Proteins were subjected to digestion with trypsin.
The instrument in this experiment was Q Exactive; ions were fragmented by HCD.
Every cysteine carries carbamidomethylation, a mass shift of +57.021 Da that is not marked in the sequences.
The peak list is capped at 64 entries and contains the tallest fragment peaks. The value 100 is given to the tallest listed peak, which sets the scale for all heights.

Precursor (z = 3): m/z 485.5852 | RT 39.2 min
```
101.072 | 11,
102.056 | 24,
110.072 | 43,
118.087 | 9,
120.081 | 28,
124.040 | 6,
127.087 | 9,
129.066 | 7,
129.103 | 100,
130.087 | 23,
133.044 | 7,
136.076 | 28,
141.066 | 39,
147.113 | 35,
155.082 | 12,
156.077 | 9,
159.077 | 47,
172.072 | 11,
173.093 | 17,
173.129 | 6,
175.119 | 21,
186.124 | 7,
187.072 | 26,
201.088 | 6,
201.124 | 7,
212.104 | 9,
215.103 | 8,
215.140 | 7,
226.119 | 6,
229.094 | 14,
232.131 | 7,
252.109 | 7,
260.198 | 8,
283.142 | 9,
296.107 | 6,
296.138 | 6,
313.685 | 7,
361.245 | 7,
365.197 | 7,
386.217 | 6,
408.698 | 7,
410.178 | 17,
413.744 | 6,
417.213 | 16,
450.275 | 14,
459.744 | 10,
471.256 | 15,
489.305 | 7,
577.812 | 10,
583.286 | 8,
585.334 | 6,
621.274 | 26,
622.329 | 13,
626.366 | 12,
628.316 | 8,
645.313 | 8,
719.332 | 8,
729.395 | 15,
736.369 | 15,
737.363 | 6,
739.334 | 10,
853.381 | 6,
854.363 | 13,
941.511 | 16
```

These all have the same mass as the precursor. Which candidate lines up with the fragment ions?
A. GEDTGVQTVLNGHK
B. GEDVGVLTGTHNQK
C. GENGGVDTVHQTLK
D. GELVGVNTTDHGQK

Which one? C, GENGGVDTVHQTLK.

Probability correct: 0.99
Fragment assignments: 101.072 (Q immonium), 102.056 (E immonium), 110.072 (H immonium), 129.103 (y1-H2O), 130.087 (y1-NH3), 147.113 (y1), 159.077 (a2), 187.072 (b2), 229.094 (int(NGG)), 260.198 (y2), 313.685 (y5^2), 361.245 (y3), 365.197 (int(VHQ)), 413.744 (y7^2), 471.256 (y8^2), 489.305 (y4), 577.812 (y11^2), 626.366 (y5), 941.511 (y8)